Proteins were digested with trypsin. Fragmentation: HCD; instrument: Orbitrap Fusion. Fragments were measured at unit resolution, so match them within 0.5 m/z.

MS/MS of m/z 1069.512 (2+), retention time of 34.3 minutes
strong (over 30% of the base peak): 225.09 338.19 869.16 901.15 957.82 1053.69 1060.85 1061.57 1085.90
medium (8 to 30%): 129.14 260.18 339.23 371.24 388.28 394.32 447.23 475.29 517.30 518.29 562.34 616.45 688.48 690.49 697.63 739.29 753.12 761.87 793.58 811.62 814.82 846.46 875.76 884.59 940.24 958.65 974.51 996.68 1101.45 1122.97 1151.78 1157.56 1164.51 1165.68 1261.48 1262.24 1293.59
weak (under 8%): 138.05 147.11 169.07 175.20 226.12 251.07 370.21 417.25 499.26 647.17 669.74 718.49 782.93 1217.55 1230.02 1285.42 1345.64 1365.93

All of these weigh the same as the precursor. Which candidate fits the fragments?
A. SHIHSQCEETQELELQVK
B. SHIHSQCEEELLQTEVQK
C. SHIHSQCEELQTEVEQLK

C: SHIHSQCEELQTEVEQLK. Matched fragment ions of the b and y series: 13 for A, 14 for B and 24 for C.

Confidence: 0.99
Fragment matches: 129.14 (y1-H2O+), 147.11 (y1+), 225.09 (b2+), 260.18 (y2+), 338.19 (b3+), 370.21 (y3-H2O+), 371.24 (y3-NH3+), 388.28 (y3+), 447.23 (a4+), 475.29 (b4+), 499.26 (y4-H2O+), 517.30 (y4+), 562.34 (b5+), 616.45 (y5+), 690.49 (b6+), 761.87 (b13++), 846.46 (y7+), 901.15 (y15++), 957.82 (y16++), 974.51 (y8+), 996.68 (b17++), 1060.85 (precursor-H2O++), 1164.51 (b10+), 1345.64 (y11+)